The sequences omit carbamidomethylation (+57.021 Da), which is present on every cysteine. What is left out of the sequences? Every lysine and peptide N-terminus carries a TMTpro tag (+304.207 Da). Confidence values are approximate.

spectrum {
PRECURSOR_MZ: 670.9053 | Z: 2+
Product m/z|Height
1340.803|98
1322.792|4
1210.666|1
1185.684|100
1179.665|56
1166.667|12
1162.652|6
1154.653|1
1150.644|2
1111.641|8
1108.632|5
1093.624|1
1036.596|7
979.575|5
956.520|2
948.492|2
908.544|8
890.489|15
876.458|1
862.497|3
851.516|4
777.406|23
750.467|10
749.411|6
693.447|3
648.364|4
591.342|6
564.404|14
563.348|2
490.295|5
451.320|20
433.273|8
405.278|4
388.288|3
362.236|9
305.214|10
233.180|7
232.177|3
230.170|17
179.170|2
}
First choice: GAGTGELK (99%)
Mods: only the fixed ones | Molecular formula: C46[13C]14H103N11[15N]4O18 | Precursor mass error: +0.3 ppm | Bonds covered: 7 of 7 | Source protein: Filamin-C (FLNC, A0A9F5IMK9) | Protein positions: 506-513 | Taxon: Python bivittatus | Order taken from the database: none
Peak annotations:
1340.80: precursor
777.41: b6
451.32: y1
890.49: b7
564.40: y2
305.21: whole tag
750.47: y4
362.24: b1
433.27: b2
908.54: y6
591.34: b4
749.41: a6
490.30: b3
979.58: y7
648.36: b5
405.28: a2
851.52: y5
862.50: a7
693.45: y3
563.35: a4

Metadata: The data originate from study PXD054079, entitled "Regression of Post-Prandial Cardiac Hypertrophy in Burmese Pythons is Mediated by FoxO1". Species: Python bivittatus. Recorded for this sample: material: heart ventricle tissue; mixed: pooled feeding timepoints (TMT multiplex). Proteins were subjected to digestion with trypsin. What were the spectra measured on? Q Exactive HF-X. These are deconvoluted peaks, so an ion of higher charge, the precursor included, can appear at its 1+ m/z.